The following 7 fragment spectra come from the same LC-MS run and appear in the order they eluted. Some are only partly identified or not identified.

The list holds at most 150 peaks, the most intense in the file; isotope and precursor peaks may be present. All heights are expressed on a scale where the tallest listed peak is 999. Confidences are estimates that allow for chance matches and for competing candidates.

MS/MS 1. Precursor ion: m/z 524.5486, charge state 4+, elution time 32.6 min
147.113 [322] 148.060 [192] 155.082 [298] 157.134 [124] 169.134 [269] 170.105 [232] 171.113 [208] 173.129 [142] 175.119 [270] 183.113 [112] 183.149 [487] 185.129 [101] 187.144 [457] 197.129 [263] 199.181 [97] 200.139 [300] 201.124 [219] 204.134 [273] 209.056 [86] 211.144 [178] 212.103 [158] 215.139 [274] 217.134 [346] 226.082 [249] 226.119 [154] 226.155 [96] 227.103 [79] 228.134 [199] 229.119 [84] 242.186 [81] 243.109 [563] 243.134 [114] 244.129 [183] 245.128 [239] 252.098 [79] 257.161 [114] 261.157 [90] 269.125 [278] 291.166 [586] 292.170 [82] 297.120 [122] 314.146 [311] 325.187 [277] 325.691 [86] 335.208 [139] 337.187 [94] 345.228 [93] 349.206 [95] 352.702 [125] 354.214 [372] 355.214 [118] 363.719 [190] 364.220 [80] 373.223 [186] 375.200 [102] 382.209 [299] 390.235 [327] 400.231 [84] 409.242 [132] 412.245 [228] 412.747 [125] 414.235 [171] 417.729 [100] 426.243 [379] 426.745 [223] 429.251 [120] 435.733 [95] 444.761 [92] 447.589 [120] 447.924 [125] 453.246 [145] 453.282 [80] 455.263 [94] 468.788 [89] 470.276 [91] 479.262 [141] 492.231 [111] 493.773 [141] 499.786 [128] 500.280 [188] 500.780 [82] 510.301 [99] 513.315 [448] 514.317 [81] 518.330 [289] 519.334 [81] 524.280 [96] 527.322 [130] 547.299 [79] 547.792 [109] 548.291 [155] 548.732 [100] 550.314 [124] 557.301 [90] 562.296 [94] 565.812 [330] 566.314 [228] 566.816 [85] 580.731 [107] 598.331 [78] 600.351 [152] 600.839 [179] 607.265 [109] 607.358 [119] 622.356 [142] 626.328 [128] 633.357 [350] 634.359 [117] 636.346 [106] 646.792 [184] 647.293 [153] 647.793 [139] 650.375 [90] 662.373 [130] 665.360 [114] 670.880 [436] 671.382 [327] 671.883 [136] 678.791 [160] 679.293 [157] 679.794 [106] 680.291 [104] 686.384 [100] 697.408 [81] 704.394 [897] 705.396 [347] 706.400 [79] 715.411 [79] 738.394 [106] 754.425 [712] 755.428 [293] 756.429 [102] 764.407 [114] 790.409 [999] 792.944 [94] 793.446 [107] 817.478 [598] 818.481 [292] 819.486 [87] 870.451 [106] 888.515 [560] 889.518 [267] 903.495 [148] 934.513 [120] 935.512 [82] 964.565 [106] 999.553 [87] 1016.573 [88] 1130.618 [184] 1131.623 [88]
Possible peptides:
#1 GPNIKPFPINQALADKVSGK at M+1 - 0.99
Modified residues: none
Peak assignments: 147.113 y1 | 204.134 y2 | 291.166 y3 | 390.235 y4 | 518.330 y5 | 633.357 y6 | 704.394 y7 | 352.702 y7++ | 817.478 y8 | 409.242 y8++ | 888.515 y9 | 444.761 y9++ | 1016.573 y10 | 1130.618 y11 | 565.812 y11++ | 622.356 y12++ | 670.880 y13++ | 447.589 y13+++ | 792.944 y15++ | 155.082 b2 | 269.125 b3 | 382.209 b4 | 510.301 b5 | 607.358 b6 | 754.425 b7 | 426.243 b8++ | 964.565 b9 | 686.384 y7-H2O | 999.553 y10-NH3 | 499.786 y10-H2O++ | 500.280 y10-NH3++ | 557.301 y11-NH3++ | 662.373 y13-NH3++ | 252.098 b3-NH3 | 417.729 b8-NH3++ | 354.214 a4 | 226.119 VSG-H2O internal | 244.129 VSG internal | 314.146 NQA internal | 325.187 PNI internal | 373.223 KPF internal | 414.235 ADKV internal | 453.246 PINQ internal | 453.282 PNIK internal | 455.263 PFPI internal | 470.276 KPFP internal | 524.280 PINQA internal | 697.408 PNIKPF internal | 292.170 y3 isotope | 355.214 a4 isotope | 426.745 b8++ isotope | 447.924 y13+++ isotope | 500.780 y10-NH3++ isotope | 519.334 y5 isotope | 566.314 y11++ isotope | 566.816 y11++ 2nd isotope | 634.359 y6 isotope | 671.382 y13++ isotope | 671.883 y13++ 2nd isotope | 705.396 y7 isotope | 706.400 y7 2nd isotope | 755.428 b7 isotope | 756.429 b7 2nd isotope | 793.446 y15++ isotope | 818.481 y8 isotope | 819.486 y8 2nd isotope | 889.518 y9 isotope | 1131.623 y11 isotope

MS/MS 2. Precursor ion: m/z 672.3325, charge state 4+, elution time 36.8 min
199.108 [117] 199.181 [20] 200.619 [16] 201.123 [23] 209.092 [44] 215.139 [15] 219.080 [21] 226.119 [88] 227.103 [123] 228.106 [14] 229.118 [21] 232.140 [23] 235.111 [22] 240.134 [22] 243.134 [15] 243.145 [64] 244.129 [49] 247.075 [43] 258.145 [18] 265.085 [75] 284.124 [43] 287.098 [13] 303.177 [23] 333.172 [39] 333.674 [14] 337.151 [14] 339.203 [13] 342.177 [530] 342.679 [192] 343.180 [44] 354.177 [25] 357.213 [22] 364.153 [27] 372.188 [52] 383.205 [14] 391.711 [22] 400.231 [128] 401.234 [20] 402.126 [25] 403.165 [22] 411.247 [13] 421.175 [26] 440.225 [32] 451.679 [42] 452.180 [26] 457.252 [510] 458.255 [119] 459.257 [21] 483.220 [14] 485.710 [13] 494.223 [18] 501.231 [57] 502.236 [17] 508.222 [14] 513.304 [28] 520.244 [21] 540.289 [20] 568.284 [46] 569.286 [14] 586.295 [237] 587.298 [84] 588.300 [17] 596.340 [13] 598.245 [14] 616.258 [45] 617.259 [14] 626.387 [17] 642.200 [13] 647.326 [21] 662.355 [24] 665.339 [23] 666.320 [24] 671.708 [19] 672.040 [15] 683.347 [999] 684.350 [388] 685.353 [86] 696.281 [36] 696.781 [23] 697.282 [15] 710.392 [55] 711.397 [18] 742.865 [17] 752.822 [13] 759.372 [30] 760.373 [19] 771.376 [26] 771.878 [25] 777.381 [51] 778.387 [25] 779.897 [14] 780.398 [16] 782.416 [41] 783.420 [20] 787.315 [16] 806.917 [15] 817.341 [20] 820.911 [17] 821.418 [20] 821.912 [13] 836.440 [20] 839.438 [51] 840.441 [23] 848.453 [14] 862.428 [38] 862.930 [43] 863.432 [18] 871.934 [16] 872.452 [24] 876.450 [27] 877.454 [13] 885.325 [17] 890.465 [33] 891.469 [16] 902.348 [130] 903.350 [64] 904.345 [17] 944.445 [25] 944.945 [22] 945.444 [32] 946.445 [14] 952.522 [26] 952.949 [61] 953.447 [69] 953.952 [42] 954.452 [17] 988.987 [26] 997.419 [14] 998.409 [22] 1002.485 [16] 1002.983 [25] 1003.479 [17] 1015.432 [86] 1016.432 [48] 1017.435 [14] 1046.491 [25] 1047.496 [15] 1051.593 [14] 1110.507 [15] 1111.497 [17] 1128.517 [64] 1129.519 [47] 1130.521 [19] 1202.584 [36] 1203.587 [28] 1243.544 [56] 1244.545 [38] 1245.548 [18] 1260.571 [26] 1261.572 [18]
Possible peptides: unassigned

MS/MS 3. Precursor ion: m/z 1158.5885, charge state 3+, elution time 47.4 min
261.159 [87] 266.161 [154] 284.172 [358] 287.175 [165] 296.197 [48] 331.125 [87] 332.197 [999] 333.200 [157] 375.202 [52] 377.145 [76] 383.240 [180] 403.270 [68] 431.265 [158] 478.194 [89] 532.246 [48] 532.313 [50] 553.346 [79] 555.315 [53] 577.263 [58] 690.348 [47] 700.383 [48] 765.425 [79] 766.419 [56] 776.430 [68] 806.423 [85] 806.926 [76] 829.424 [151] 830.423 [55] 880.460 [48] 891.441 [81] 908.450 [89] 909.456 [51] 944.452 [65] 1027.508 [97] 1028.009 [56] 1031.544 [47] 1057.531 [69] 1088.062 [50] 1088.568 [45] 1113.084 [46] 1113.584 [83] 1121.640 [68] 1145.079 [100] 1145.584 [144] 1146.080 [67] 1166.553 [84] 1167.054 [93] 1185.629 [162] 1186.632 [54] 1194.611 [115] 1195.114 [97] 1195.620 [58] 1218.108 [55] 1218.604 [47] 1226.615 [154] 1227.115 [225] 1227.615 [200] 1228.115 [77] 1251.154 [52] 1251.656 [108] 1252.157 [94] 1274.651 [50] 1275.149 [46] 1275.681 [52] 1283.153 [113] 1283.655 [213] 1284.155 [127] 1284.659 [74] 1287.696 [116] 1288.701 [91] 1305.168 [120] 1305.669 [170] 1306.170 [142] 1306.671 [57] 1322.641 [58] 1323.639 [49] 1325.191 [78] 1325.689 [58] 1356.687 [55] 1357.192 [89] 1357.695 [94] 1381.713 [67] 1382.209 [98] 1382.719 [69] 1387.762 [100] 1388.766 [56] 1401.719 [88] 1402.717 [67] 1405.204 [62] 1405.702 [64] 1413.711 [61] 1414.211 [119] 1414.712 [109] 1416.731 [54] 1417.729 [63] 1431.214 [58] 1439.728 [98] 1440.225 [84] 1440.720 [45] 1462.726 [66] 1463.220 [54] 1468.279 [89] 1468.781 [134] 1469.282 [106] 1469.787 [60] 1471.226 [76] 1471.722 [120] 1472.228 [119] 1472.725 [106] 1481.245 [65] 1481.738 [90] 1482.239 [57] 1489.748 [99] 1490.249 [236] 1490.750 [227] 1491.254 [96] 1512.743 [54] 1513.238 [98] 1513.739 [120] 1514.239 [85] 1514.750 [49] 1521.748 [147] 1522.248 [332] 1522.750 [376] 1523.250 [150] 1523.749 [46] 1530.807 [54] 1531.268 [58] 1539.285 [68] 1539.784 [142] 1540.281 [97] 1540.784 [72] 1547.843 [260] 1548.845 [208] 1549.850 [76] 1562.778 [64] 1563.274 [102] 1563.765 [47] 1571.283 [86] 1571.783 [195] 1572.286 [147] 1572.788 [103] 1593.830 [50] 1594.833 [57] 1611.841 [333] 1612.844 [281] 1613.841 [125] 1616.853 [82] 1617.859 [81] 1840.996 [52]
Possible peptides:
#1 AFIVTDNFLYNNGYTKPITDKLDEM(+15.99)GIVHK at M+1 - 0.99
Modified residues: oxidation on M25
Peak assignments: 284.172 y2 | 383.240 y3 | 553.346 y5 | 700.383 y6 | 829.424 y7 | 944.452 y8 | 1057.531 y9 | 1185.629 y10 | 1611.841 y14 | 806.423 y14++ | 1840.996 y16 | 1088.062 y19++ | 1145.079 y20++ | 1226.615 y21++ | 1283.153 y22++ | 1356.687 y23++ | 1413.711 y24++ | 1471.226 y25++ | 1521.748 y26++ | 1571.283 y27++ | 332.197 b3 | 431.265 b4 | 532.313 b5 | 908.450 b8 | 266.161 y2-H2O | 765.425 y7-CH4SO | 1547.843 y14-CH4SO | 1593.830 y14-H2O | 1113.084 y20-CH4SO++ | 1194.611 y21-CH4SO++ | 1218.108 y21-NH3++ | 1251.154 y22-CH4SO++ | 1274.651 y22-NH3++ | 1381.713 y24-CH4SO++ | 1405.204 y24-NH3++ | 1489.748 y26-CH4SO++ | 1512.743 y26-H2O++ | 1539.285 y27-CH4SO++ | 1562.778 y27-NH3++ | 403.270 a4 | 880.460 a8 | 261.159 FI internal | 331.125 TDN internal | 375.202 NFL internal | 377.145 DNF internal | 478.194 TDNF internal | 555.315 PITDK internal | 333.200 b3 isotope | 806.926 y14++ isotope | 830.423 y7 isotope | 909.456 b8 isotope | 1088.568 y19++ isotope | 1113.584 y20-CH4SO++ isotope | 1145.584 y20++ isotope | 1146.080 y20++ 2nd isotope | 1186.632 y10 isotope | 1195.114 y21-CH4SO++ isotope | 1195.620 y21-CH4SO++ 2nd isotope | 1218.604 y21-NH3++ isotope | 1227.115 y21++ isotope | 1227.615 y21++ 2nd isotope | 1228.115 y21++ 3rd isotope | 1251.656 y22-CH4SO++ isotope | 1252.157 y22-CH4SO++ 2nd isotope | 1275.149 y22-NH3++ isotope | 1283.655 y22++ isotope | 1284.155 y22++ 2nd isotope | 1284.659 y22++ 3rd isotope | 1357.192 y23++ isotope | 1357.695 y23++ 2nd isotope | 1382.209 y24-CH4SO++ isotope | 1382.719 y24-CH4SO++ 2nd isotope | 1405.702 y24-NH3++ isotope | 1414.211 y24++ isotope | 1414.712 y24++ 2nd isotope | 1471.722 y25++ isotope | 1472.228 y25++ 2nd isotope | 1472.725 y25++ 3rd isotope | 1490.249 y26-CH4SO++ isotope | 1490.750 y26-CH4SO++ 2nd isotope | 1491.254 y26-CH4SO++ 3rd isotope | 1513.238 y26-H2O++ isotope | 1513.739 y26-H2O++ 2nd isotope | 1514.239 y26-H2O++ 3rd isotope | 1522.248 y26++ isotope | 1522.750 y26++ 2nd isotope | 1523.250 y26++ 3rd isotope | 1539.784 y27-CH4SO++ isotope | 1540.281 y27-CH4SO++ 2nd isotope | 1540.784 y27-CH4SO++ 3rd isotope | 1548.845 y14-CH4SO isotope | 1549.850 y14-CH4SO 2nd isotope | 1563.274 y27-NH3++ isotope | 1563.765 y27-NH3++ 2nd isotope | 1571.783 y27++ isotope | 1572.286 y27++ 2nd isotope | 1572.788 y27++ 3rd isotope | 1594.833 y14-H2O isotope | 1612.844 y14 isotope | 1613.841 y14 2nd isotope

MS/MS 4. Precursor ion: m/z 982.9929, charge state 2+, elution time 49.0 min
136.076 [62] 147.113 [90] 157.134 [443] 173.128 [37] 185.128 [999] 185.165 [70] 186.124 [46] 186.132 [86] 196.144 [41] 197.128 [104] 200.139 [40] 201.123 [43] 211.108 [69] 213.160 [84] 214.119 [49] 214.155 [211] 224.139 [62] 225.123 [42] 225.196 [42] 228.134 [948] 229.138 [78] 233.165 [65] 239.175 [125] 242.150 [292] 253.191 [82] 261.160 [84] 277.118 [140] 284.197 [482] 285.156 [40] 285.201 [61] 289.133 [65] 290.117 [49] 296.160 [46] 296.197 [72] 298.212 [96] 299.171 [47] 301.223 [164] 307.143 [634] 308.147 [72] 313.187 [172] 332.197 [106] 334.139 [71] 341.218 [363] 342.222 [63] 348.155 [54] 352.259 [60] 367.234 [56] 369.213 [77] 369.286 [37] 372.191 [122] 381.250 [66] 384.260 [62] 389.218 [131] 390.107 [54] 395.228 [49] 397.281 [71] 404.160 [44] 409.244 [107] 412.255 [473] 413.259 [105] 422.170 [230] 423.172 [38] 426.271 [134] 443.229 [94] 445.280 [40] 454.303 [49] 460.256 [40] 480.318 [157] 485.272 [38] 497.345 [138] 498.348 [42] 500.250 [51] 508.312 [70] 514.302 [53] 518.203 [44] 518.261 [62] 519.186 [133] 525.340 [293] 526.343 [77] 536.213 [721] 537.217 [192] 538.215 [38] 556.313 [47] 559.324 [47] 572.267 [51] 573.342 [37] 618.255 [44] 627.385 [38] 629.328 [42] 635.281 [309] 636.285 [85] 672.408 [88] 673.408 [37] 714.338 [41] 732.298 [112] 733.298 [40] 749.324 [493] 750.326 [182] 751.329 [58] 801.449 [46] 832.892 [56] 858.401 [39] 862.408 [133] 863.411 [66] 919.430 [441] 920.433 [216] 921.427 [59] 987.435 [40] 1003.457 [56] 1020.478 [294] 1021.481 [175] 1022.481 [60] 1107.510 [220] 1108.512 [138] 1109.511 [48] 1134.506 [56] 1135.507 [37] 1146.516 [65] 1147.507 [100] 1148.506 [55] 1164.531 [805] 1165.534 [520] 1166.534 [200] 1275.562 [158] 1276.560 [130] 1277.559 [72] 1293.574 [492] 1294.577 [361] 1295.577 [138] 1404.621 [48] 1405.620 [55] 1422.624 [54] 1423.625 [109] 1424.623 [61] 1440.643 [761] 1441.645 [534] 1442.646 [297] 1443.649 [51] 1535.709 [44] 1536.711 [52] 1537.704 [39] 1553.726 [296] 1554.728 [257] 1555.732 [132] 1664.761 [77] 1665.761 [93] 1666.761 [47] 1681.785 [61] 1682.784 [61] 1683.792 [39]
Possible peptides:
#1 ALVQLFEGSTGLNVNDC(+57.02)K - 0.75
Peak assignments: 147.113 y1 | 307.143 y2 | 422.170 y3 | 536.213 y4 | 635.281 y5 | 749.324 y6 | 862.408 y7 | 919.430 y8 | 1020.478 y9 | 1107.510 y10 | 1164.531 y11 | 1293.574 y12 | 1440.643 y13 | 1553.726 y14 | 1681.785 y15 | 185.128 b2 | 284.197 b3 | 412.255 b4 | 525.340 b5 | 672.408 b6 | 801.449 b7 | 289.133 y2-H2O | 290.117 y2-NH3 | 404.160 y3-H2O | 518.203 y4-H2O | 519.186 y4-NH3 | 618.255 y5-NH3 | 732.298 y6-NH3 | 1003.457 y9-NH3 | 1146.516 y11-H2O | 1147.507 y11-NH3 | 1275.562 y12-H2O | 1422.624 y13-H2O | 1423.625 y13-NH3 | 1535.709 y14-H2O | 1536.711 y14-NH3 | 1664.761 y15-NH3 | 395.228 b4-NH3 | 508.312 b5-NH3 | 157.134 a2 | 384.260 a4 | 497.345 a5 | 185.165 LV-CO internal | 186.124 NV-CO internal | 200.139 VQ-CO internal | 213.160 LV internal | 214.119 NV internal | 214.155 QL-CO internal | 228.134 VQ internal | 233.165 LF-CO internal | 242.150 QL internal | 261.160 LF internal | 277.118 FE internal | 285.156 GLN internal | 334.139 FEG internal | 341.218 LVQ internal | 389.218 QLF internal | 390.107 NDC(+57.02) internal | 454.303 LVQL internal | 518.261 QLFE internal | 186.132 b2 isotope | 229.138 VQ internal isotope | 285.201 b3 isotope | 308.147 y2 isotope | 342.222 LVQ internal isotope | 413.259 b4 isotope | 423.172 y3 isotope | 498.348 a5 isotope | 526.343 b5 isotope | 537.217 y4 isotope | 636.285 y5 isotope | 673.408 b6 isotope | 733.298 y6-NH3 isotope | 750.326 y6 isotope | 751.329 y6 2nd isotope | 863.411 y7 isotope | 920.433 y8 isotope | 1021.481 y9 isotope | 1022.481 y9 2nd isotope | 1108.512 y10 isotope | 1109.511 y10 2nd isotope | 1148.506 y11-NH3 isotope | 1165.534 y11 isotope | 1166.534 y11 2nd isotope | 1276.560 y12-H2O isotope | 1277.559 y12-H2O 2nd isotope | 1294.577 y12 isotope | 1295.577 y12 2nd isotope | 1424.623 y13-NH3 isotope | 1441.645 y13 isotope | 1442.646 y13 2nd isotope | 1443.649 y13 3rd isotope | 1537.704 y14-NH3 isotope | 1554.728 y14 isotope | 1555.732 y14 2nd isotope | 1665.761 y15-NH3 isotope | 1666.761 y15-NH3 2nd isotope | 1682.784 y15 isotope | 1683.792 y15 2nd isotope

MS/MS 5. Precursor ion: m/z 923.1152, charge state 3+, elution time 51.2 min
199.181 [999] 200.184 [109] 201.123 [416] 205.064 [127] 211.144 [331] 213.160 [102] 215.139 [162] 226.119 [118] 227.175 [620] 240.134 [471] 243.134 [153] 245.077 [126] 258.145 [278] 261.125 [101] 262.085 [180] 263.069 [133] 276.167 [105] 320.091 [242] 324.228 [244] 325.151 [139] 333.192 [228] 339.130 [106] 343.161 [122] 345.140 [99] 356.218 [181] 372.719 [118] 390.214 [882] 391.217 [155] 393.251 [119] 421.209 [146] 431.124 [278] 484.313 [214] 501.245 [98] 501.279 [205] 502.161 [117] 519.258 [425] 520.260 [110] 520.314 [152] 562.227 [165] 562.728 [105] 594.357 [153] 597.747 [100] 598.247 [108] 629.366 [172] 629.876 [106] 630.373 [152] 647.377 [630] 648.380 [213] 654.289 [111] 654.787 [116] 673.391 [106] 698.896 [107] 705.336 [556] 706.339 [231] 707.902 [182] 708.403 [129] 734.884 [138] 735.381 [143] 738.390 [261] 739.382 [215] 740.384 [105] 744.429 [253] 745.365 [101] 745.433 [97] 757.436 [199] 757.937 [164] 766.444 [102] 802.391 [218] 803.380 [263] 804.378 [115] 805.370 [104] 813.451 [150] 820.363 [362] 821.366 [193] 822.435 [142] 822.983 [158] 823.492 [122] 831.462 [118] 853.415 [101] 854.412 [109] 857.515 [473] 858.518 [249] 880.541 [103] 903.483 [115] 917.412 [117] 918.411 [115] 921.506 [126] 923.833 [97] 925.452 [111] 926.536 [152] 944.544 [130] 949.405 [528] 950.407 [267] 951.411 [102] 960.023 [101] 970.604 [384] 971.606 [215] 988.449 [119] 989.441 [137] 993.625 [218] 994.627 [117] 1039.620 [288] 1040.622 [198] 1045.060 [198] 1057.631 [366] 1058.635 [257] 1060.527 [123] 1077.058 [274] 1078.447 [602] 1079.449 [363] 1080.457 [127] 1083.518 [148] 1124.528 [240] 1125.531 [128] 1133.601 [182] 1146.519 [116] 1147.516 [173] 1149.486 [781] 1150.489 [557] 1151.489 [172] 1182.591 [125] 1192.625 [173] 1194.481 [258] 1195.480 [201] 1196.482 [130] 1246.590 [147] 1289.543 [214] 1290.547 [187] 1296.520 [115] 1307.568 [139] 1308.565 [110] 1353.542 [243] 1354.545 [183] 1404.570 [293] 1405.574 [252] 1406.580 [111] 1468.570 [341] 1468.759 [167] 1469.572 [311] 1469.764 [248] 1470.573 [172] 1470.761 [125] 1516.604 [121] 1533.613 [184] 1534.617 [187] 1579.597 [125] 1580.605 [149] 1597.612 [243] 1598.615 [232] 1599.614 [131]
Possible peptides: unidentified

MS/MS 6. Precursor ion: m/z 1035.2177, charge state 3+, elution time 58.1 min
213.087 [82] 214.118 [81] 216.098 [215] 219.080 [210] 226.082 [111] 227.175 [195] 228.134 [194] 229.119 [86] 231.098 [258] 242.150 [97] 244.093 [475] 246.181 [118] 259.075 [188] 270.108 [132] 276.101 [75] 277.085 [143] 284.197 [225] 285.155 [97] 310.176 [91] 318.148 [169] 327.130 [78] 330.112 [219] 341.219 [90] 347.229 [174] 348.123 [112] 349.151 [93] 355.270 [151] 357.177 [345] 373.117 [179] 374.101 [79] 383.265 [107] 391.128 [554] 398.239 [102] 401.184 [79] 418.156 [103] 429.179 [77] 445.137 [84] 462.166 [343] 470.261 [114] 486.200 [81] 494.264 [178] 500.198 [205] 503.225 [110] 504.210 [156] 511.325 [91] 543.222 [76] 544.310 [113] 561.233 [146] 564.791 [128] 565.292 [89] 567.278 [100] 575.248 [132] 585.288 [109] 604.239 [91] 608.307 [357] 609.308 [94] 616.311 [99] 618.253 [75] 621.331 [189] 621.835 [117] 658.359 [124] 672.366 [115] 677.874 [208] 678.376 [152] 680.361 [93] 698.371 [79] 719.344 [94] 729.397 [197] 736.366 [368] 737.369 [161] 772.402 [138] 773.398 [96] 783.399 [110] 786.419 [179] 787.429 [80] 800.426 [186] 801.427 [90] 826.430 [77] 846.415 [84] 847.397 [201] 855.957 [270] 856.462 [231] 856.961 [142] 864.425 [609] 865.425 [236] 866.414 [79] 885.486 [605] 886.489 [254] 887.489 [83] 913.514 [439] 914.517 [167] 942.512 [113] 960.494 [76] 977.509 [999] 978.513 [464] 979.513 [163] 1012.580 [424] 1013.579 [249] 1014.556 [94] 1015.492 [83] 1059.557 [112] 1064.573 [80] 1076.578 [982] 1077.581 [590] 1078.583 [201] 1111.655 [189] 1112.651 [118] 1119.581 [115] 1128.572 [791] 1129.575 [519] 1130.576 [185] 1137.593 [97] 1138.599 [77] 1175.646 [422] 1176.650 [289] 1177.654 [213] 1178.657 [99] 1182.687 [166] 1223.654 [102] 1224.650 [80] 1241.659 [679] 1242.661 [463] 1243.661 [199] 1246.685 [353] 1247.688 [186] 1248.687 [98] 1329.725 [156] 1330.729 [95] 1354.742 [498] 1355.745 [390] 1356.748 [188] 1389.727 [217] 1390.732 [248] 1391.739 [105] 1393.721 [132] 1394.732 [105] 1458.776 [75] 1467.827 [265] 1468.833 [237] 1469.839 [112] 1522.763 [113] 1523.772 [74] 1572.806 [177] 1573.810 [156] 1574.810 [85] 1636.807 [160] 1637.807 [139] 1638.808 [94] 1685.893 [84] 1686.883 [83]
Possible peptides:
#1 VRGVQMAGVGADLIIN(+0.98)EMAVVLQQNM(+15.99)TVK at M+2 - 0.45
#2 VRGVQMAGVGADLIINEMAVVLQQNM(+15.99)TVK at M+3 - 0.35
#3 VRGVQ(+0.98)MAGVGADLIINEMAVVLQQNM(+15.99)TVK at M+2 - 0.10
Peak assignments for the first candidate: 246.181 y2 | 347.229 y3 | 494.264 y4 | 608.307 y5 | 736.366 y6 | 864.425 y7 | 977.509 y8 | 1076.578 y9 | 1175.646 y10 | 1246.685 y11 | 544.310 y5-CH4SO | 672.366 y6-CH4SO | 719.344 y6-NH3 | 800.426 y7-CH4SO | 846.415 y7-H2O | 847.397 y7-NH3 | 913.514 y8-CH4SO | 1012.580 y9-CH4SO | 1059.557 y9-NH3 | 1182.687 y11-CH4SO | 680.361 y12-H2O++ | 214.118 GVG internal | 228.134 AGV internal | 244.093 GAD internal | 285.155 GVQ internal | 341.219 VLQ internal | 357.177 GADL internal | 383.265 AVVL internal | 609.308 y5 isotope | 737.369 y6 isotope | 801.427 y7-CH4SO isotope | 865.425 y7 isotope | 914.517 y8-CH4SO isotope | 978.513 y8 isotope | 979.513 y8 2nd isotope | 1013.579 y9-CH4SO isotope | 1077.581 y9 isotope | 1078.583 y9 2nd isotope | 1176.650 y10 isotope | 1177.654 y10 2nd isotope | 1178.657 y10 3rd isotope | 1247.688 y11 isotope | 1248.687 y11 2nd isotope

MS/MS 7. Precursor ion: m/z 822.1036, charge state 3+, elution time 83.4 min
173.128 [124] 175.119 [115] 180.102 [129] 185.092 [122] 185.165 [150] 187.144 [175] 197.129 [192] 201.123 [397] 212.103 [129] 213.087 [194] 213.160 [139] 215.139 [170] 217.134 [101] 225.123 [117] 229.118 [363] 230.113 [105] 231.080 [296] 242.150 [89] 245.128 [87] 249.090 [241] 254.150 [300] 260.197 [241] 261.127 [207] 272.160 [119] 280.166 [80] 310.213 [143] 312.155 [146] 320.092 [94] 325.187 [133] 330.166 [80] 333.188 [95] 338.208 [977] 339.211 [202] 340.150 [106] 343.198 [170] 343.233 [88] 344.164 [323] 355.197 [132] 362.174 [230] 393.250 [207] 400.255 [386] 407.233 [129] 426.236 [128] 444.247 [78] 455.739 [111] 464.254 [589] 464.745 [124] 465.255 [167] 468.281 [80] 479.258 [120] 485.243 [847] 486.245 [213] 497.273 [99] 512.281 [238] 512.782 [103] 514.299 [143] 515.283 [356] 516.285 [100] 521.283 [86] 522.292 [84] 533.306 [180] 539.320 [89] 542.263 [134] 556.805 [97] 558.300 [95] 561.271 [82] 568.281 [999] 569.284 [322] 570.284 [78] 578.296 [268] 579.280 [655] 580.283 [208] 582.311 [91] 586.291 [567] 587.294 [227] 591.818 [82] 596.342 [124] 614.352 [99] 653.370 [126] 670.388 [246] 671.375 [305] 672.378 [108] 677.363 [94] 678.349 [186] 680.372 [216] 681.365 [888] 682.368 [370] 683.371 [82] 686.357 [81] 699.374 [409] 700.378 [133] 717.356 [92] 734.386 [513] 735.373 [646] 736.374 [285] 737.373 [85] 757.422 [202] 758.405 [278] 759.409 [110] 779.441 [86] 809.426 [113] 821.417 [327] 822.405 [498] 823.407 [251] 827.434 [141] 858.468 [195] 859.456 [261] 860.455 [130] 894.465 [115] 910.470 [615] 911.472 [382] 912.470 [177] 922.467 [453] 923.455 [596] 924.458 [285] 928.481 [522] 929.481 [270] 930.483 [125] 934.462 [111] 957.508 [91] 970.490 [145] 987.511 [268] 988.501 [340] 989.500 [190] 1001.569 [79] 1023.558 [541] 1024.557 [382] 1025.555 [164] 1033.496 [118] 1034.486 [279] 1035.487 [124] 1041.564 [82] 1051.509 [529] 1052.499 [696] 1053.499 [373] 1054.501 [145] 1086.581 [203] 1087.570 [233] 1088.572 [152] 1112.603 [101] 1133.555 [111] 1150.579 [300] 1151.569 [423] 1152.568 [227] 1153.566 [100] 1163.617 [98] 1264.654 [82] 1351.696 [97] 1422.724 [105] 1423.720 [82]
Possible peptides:
#1 QILMTLQTIASLVETSGVN(+0.98)GM(+15.99)LK - 0.90
Modified residues: deamidation on N19 and oxidation on M21
Peak assignments: 260.197 y2 | 407.233 y3 | 464.254 y4 | 579.280 y5 | 678.349 y6 | 735.373 y7 | 923.455 y9 | 1052.499 y10 | 1151.569 y11 | 1264.654 y12 | 1351.696 y13 | 1422.724 y14 | 242.150 b2 | 343.233 y3-CH4SO | 400.255 y4-CH4SO | 515.283 y5-CH4SO | 614.352 y6-CH4SO | 671.375 y7-CH4SO | 758.405 y8-CH4SO | 859.456 y9-CH4SO | 988.501 y10-CH4SO | 1034.486 y10-H2O | 1087.570 y11-CH4SO | 1133.555 y11-H2O | 225.123 b2-NH3 | 338.208 b3-NH3 | 254.150 IAS-H2O internal | 272.160 IAS internal | 312.155 VET-H2O internal | 320.092 N(+0.98)GM(+15.99) internal | 325.187 TLQ-H2O internal | 330.166 VET internal | 343.198 TLQ internal | 444.247 TLQT internal | 339.211 b3-NH3 isotope | 465.255 y4 isotope | 516.285 y5-CH4SO isotope | 580.283 y5 isotope | 672.378 y7-CH4SO isotope | 736.374 y7 isotope | 737.373 y7 2nd isotope | 759.409 y8-CH4SO isotope | 860.455 y9-CH4SO isotope | 924.458 y9 isotope | 989.500 y10-CH4SO isotope | 1035.487 y10-H2O isotope | 1053.499 y10 isotope | 1054.501 y10 2nd isotope | 1088.572 y11-CH4SO isotope | 1152.568 y11 isotope | 1153.566 y11 2nd isotope | 1423.720 y14 isotope

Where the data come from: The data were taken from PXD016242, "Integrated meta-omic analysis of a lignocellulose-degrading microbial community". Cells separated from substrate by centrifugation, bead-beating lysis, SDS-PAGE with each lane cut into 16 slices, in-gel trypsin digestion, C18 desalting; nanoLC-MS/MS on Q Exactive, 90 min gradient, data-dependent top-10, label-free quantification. Recorded for this sample: organism: SEM1b microbial consortium (Ruminiclostridium thermocellum, Coprothermobacter proteolyticus, Methanothermobacter thermautotrophicus and others); material: cells from culture; medium: spruce cellulose medium; time: 23 h. Protein cleavage by trypsin. MS2 spectra: HCD, acquired on Q Exactive.